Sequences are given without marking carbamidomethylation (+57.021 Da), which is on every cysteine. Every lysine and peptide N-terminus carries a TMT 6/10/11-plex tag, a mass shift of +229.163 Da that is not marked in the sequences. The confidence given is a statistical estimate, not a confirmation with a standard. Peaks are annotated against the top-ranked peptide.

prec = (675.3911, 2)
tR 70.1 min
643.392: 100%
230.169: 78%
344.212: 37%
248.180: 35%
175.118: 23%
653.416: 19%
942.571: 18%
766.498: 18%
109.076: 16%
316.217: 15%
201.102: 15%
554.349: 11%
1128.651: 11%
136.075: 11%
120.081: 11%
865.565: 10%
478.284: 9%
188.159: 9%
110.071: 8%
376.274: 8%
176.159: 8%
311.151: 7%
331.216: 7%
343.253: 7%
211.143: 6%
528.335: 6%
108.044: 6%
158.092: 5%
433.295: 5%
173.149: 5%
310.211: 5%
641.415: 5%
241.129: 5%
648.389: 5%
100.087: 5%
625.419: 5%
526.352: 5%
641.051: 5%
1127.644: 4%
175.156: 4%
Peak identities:
mz,ion
175.118,y1
344.212,b1
554.349,b3
653.416,b4
766.498,b5
865.565,b6
158.092,y1-NH3
942.571,y8-CH4SO
316.217,a1
526.352,a3
625.419,a4
643.392,prec-CH4SO++
310.211,int. PLV
136.075,immonium Y
230.169,whole tag
Assignment: NPLVLVYM(ox)R
Estimated probability: 0.99
PTMs: oxidation on M8
Chemical formula: C59[13C]4H105N14[15N]O15S
Theoretical neutral mass: 1348.7740 Da
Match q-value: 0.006
Residues the ladder does not order: P2-L3, Y7-M8

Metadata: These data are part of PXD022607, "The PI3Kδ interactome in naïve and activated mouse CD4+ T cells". This one is from Mus musculus. Protease used: trypsin. Instrument: Q Exactive Plus; fragmentation: HCD.